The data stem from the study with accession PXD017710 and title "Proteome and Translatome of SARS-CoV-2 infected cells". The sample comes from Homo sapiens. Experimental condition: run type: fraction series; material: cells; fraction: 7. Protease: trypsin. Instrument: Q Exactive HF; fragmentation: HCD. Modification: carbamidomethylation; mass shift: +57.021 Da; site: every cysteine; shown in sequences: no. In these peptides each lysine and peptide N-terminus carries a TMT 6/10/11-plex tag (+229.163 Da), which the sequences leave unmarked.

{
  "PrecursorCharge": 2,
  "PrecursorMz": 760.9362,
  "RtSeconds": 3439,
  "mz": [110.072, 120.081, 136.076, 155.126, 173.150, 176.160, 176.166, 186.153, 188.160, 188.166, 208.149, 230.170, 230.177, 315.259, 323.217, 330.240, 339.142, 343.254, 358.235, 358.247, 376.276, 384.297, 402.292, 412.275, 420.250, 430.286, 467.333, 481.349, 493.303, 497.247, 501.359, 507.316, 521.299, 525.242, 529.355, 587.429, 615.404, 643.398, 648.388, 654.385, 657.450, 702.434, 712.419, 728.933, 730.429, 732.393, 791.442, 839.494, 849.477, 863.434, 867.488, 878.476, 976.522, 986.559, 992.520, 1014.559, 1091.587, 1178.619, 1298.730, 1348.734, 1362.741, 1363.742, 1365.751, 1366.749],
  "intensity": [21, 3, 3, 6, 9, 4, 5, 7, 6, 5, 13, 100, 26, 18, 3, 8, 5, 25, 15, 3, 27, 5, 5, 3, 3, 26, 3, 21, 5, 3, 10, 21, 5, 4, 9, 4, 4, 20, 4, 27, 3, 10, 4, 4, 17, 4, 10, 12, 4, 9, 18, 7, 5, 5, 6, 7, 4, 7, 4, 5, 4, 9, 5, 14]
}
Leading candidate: LSVNSHFMK, probability 0.99
Matched intensity: 65%
Bonds covered: 8 of 8
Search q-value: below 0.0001
From protein: Acyl carrier protein, mitochondrial (NDUFAB1, O14561)
Location: 98-106
Protein's organism: Homo sapiens
Precursor neutral mass: 1519.858 Da
Order taken from the database: none
Peak annotations: 376.276 is y1, 507.316 is y2, 654.385 is y3, 791.442 is y4, 878.476 is y5, 992.520 is y6, 1091.587 is y7, 1178.619 is y8, 343.254 is b1, 430.286 is b2, 529.355 is b3, 643.398 is b4, 730.429 is b5, 867.488 is b6, 1014.559 is b7, 412.275 is b2-H2O, 712.419 is b5-H2O, 849.477 is b6-H2O, 315.259 is a1, 402.292 is a2, 501.359 is a3, 615.404 is a4, 702.434 is a5, 839.494 is a6, 986.559 is a7, 339.142 is internal-NSH, 110.072 is Imm-H, 120.081 is Imm-F, 230.170 is intact tag